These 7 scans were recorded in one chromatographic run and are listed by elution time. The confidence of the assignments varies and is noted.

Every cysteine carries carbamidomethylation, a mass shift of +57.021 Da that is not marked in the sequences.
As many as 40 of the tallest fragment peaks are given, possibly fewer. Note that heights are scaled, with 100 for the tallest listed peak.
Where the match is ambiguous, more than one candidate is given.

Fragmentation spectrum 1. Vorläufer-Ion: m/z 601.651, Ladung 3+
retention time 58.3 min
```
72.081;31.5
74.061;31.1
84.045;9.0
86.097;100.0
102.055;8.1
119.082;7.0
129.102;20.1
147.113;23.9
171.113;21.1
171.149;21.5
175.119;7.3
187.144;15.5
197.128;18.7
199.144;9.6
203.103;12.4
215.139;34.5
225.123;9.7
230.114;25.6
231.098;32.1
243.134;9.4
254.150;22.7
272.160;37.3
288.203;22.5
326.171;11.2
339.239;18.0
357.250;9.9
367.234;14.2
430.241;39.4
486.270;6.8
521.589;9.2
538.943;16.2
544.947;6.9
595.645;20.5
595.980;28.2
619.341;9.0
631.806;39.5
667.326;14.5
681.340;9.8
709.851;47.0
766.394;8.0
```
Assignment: LGTLGVGLEHCHVPGTR [strong, 90%]
Modified residues: only the fixed ones
Theoretical neutral mass: 1801.9257 Da
Explained intensity: 68%
Protein's organism: Cryptococcus neoformans
Fragment matches: imm(V) at 72.08, imm(T) at 74.06, imm(E-H2O) at 84.05, imm(L/I) at 86.10, imm(E) at 102.06, b2 at 171.11, y1 at 175.12, int TL-CO at 187.14, int VP at 197.13, int TL at 215.14, int LE-H2O at 225.12, int LE at 243.13, b3-H2O at 254.15, b3 at 272.16, b4-H2O at 367.23, y4 at 430.24, y15^3 at 544.95, precursor-H2O^3 at 595.65, precursor-NH3^3 at 595.98, y11^2 at 631.81, y12^2 at 681.34, y13^2 at 709.85, y14^2 at 766.39

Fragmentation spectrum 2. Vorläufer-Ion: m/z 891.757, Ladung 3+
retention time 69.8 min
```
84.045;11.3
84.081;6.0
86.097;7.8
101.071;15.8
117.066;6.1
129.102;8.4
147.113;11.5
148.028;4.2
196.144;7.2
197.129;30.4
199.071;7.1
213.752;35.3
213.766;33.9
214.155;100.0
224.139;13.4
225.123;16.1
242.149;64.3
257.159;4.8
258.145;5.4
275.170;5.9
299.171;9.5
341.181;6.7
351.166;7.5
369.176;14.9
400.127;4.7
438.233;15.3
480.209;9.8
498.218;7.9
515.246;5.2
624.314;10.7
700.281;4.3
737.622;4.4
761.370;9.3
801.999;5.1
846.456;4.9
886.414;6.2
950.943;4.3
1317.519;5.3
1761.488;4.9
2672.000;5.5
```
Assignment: QLGSESDVQGHDSSTTGLIHWYQK [strong, 90%]
Modified residues: none
Theoretical neutral mass: 2672.2467 Da
Explained intensity: 64%
Protein's organism: Cryptococcus neoformans
Fragment matches: imm(E-H2O) at 84.05, imm(K-NH3) at 84.08, imm(L/I) at 86.10, a1 at 101.07, y1-H2O at 129.10, y1 at 147.11, a2 at 214.16, b2-H2O at 224.14, b2-NH3 at 225.12, b2 at 242.15, y2-H2O at 257.16, y2-NH3 at 258.15, y2 at 275.17, b3 at 299.17, b4-NH3 at 369.18, y3 at 438.23, b5-NH3 at 498.22, b5 at 515.25, y4 at 624.31, b7-NH3 at 700.28, y5 at 761.37

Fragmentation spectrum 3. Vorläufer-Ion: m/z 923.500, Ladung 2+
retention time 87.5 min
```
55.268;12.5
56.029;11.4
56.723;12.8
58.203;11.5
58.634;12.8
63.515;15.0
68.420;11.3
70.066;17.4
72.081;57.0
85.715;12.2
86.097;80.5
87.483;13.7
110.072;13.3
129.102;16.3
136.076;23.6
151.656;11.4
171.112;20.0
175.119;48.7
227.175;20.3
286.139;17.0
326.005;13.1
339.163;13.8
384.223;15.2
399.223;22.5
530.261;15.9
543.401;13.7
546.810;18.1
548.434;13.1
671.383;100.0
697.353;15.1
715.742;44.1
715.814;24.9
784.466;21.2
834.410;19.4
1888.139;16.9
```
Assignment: LLSYGYHLDIPAGTAVR [strong, 90%]
Modified residues: none
Theoretical neutral mass: 1844.9785 Da
Explained intensity: 56%
Protein's organism: Cryptococcus neoformans
Fragment matches: imm(P) at 70.07, imm(V) at 72.08, imm(L/I) at 86.10, imm(H) at 110.07, imm(Y) at 136.08, int AV at 171.11, y1 at 175.12, b2 at 227.18, y8-NH3^2 at 384.22, y7 at 671.38, b6 at 697.35, y8 at 784.47, b7 at 834.41

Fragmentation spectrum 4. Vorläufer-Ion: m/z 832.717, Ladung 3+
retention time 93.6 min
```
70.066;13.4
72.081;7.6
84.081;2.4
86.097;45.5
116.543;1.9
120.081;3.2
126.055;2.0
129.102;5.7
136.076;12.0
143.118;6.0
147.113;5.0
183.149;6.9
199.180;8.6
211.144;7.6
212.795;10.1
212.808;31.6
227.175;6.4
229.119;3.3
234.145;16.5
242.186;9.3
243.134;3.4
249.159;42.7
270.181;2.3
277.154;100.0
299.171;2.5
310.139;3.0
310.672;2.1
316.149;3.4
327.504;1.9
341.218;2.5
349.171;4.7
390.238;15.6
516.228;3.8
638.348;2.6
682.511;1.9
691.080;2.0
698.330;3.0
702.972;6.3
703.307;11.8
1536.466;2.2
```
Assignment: IYLPPDGNCLLSVM[Oxidation]NHCFDSK [strong, 90%]
Modified residues: oxidation on M14
Theoretical neutral mass: 2495.1283 Da
Explained intensity: 77%
Protein's organism: Cryptococcus neoformans
Fragment matches: imm(P) at 70.07, imm(V) at 72.08, imm(K-NH3) at 84.08, imm(L/I) at 86.10, imm(F) at 120.08, y1-H2O at 129.10, imm(Y) at 136.08, y1 at 147.11, int LP-CO at 183.15, int LL-CO at 199.18, int LP at 211.14, int LL at 227.18, y2 at 234.15, a2 at 249.16, b2 at 277.15, int PPD at 310.14, y3 at 349.17, b3 at 390.24, y18^3 at 702.97, y18^3 iso1 at 703.31

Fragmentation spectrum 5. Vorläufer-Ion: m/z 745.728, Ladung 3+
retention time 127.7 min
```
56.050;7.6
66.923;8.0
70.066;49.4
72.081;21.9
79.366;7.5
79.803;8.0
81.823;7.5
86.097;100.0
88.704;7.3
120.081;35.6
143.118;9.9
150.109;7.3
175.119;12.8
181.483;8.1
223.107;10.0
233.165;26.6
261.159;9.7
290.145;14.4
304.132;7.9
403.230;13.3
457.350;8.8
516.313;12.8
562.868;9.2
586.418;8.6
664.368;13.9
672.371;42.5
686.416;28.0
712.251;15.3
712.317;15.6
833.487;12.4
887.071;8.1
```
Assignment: FLNSTSELPPNTTFGILLDR [strong, 90%]
Modified residues: none
Theoretical neutral mass: 2234.1583 Da
Explained intensity: 65%
Protein's organism: Cryptococcus neoformans
Fragment matches: imm(P) at 70.07, imm(L/I) at 86.10, imm(F) at 120.08, y1 at 175.12, a2 at 233.17, b2 at 261.16, y2 at 290.15, y3 at 403.23, y4 at 516.31, y12^2 at 672.37, y6 at 686.42, y7 at 833.49

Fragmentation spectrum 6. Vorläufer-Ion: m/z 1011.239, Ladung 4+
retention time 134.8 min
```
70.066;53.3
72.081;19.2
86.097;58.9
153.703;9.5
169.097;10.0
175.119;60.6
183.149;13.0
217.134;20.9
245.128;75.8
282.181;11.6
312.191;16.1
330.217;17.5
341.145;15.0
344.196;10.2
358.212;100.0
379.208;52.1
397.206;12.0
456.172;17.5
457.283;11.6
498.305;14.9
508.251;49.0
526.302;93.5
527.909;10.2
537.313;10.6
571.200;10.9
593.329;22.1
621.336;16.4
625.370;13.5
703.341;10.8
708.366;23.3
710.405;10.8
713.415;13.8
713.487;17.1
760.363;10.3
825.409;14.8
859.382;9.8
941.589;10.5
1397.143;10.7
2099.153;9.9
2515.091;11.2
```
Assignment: DAPITIVGSHQDSTNIVPFLPAPGADDDGSGTTSSLEGFR [weak, 60%]
Fragment matches: imm(P) at 70.07, imm(V) at 72.08, imm(L/I) at 86.10, int AP at 169.10, y1 at 175.12, int PF-CO at 217.13, int PF at 245.13, int API at 282.18, int PIT at 312.19, int PGAD at 341.15, int VPF at 344.20, int PFL at 358.21, y3 at 379.21, b4 at 397.21, int PGADD at 456.17, int IVPF at 457.28, y4 at 508.25, int PFLPA at 526.30, int PGADDD at 571.20, b6-H2O at 593.33, y5 at 621.34, y6 at 708.37, b7 at 710.41, b16^2 at 825.41

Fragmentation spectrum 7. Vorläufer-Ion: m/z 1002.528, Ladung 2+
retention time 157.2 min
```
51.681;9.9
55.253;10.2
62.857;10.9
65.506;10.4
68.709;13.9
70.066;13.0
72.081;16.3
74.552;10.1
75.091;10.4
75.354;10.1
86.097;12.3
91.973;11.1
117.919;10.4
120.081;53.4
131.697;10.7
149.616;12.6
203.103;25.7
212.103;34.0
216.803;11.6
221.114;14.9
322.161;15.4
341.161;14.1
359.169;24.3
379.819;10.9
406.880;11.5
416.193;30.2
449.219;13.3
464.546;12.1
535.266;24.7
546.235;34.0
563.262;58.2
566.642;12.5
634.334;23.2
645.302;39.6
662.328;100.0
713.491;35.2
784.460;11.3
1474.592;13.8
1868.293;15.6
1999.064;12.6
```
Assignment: NPFGFVPVLELEDGTTLR [strong, 90%]
Modified residues: none
Theoretical neutral mass: 2003.0364 Da
Explained intensity: 63%
Protein's organism: Cryptococcus neoformans
Fragment matches: imm(P) at 70.07, imm(V) at 72.08, imm(L/I) at 86.10, imm(F) at 120.08, int TT at 203.10, b2 at 212.10, b3-H2O at 341.16, b3 at 359.17, b4 at 416.19, int PFGF at 449.22, a5 at 535.27, b5-NH3 at 546.24, b5 at 563.26, a6 at 634.33, b6-NH3 at 645.30, b6 at 662.33

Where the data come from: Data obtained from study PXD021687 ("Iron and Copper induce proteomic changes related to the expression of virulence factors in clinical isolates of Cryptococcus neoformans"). Material from Cryptococcus neoformans VNI was analysed. Cleaved with trypsin. MS used: Q Exactive HF.